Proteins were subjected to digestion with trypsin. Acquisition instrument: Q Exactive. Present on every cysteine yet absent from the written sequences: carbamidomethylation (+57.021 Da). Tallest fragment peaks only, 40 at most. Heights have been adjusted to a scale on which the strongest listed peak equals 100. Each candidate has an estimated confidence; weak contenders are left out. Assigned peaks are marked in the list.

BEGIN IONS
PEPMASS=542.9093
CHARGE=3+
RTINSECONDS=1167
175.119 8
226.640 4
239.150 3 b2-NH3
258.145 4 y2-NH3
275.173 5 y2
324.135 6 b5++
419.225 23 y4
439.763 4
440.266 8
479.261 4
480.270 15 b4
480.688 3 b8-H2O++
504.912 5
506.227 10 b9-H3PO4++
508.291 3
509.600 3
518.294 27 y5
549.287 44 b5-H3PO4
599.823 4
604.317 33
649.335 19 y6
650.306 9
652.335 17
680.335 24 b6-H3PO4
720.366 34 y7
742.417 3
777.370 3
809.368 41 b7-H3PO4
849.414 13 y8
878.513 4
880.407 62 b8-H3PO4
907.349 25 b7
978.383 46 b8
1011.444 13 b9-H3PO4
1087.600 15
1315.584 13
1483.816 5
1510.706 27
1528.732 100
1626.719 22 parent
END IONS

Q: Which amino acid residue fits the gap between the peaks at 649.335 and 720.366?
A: The interval measures 71.031 and matches alanine (A), residue mass 71.037.

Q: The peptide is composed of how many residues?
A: It contains 14 residues.

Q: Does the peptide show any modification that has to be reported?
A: Yes, the peptide bears phosphorylation on S5.

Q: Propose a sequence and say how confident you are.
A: VRSHS[Phospho]MEAMVGSQK - 90%; else VRS[Phospho]HSMEAMVGSQK - 10%
Too few site-determining ions to place the modification firmly.

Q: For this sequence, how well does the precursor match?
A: The theoretical m/z is 542.9091, which gives an error of +0.3 ppm.